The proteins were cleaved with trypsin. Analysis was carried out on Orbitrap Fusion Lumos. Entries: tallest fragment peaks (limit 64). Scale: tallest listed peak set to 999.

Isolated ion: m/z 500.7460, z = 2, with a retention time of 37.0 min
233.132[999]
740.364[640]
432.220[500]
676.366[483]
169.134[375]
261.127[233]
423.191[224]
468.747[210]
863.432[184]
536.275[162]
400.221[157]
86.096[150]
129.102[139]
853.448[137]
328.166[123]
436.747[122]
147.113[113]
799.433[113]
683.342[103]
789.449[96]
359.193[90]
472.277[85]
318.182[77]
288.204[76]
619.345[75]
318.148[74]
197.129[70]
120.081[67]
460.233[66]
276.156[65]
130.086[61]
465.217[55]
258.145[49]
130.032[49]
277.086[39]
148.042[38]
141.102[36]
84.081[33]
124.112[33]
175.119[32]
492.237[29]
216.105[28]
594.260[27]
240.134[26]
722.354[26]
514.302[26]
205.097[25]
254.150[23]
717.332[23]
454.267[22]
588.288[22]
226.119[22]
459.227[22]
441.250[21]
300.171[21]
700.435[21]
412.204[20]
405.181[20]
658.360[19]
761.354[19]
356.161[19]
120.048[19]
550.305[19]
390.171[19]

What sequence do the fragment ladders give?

Given a precursor m/z of 500.7460 and a charge of 2+, the neutral mass equals 999.477 Da.

Beginning at water plus a proton (19.018), read the y ions from the C-terminus:
y1 147.113: +128.095 = K
y2 276.156: +129.043 = E
y3 423.191: +147.035 = M(+15.99)
y4 536.275: +113.084 = L/I
y5 683.342: +147.067 = F
y6 740.364: +57.022 = G
y7 853.448: +113.084 = L/I
Remaining mass between the last y ion and MH+: 147.04 = M(+15.99)

b series, reading in from the N-terminus, initial value a proton (1.007):
b2 261.127: +260.120 = tentatively L/I + M(+15.99), or P + Y, order unknown
b3 318.148: +57.021 = G
b4 465.217: +147.069 = F

The peptide comes out as M[+15.9949]LGFLM[+15.9949]EK, calculated mass 999.477 Da. The steps do not tell L from I, so the letters chosen there are not shown by the ladders.

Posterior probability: 0.99
What each peak is: 233.132 a2, 740.364 y6, 676.366 y6-CH4SO, 261.127 b2, 423.191 y3, 468.747 prec-CH4SO²⁺, 536.275 y4, 86.096 immonium L/I, 129.102 y1-H2O, 853.448 y7, 147.113 y1, 683.342 y5, 789.449 y7-CH4SO, 359.193 y3-CH4SO, 472.277 y4-CH4SO, 318.182 int(LGF), 619.345 y5-CH4SO, 318.148 b3, 197.129 b2-CH4SO, 120.081 immonium F, 276.156 y2, 130.086 y1-NH3, 465.217 b4, 258.145 y2-H2O, 277.086 int(M[+15.9949]E), 84.081 immonium K-NH3, 492.237 prec-NH3²⁺, 722.354 y6-H2O, 514.302 b5-CH4SO, 205.097 int(GF), 254.150 b3-CH4SO, 405.181 y3-H2O, 120.048 a1, 390.171 int(LM[+15.9949]E)